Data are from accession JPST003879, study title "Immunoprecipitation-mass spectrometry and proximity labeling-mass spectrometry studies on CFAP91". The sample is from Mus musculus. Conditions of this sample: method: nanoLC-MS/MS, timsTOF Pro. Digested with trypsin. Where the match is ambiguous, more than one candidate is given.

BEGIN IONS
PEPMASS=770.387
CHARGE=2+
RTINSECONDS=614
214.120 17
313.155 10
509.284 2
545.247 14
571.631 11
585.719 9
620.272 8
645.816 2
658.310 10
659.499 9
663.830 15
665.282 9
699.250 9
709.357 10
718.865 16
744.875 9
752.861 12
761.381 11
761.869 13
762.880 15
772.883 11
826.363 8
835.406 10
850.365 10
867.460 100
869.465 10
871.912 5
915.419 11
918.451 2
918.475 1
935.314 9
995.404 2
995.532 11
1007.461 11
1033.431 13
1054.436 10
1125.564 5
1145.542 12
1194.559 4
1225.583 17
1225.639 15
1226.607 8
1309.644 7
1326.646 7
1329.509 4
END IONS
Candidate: NVTTEQPYFIEAK
Match probability: 0.90
Other possibilities: none close
PTMs: none | Theoretical neutral mass: 1538.7617 Da | Matched intensity: 40% | Backbone bonds with an ion: 3 of 12 | From protein: Tetratricopeptide repeat protein 21B (Ttc21b, Q0HA38) | Observed mass: 1538.759 Da | Residues whose order the peaks leave open: N1-V2, T3-E5, P7-K13
Marked peaks: 214.12 b2+, 545.25 b5+, 663.83 y11++, 761.38 precursor-H2O++, 761.87 precursor-NH3++, 867.46 y7+, 915.42 b8-H2O+, 995.53 y8+, 1309.64 y11-NH3+, 1326.65 y11+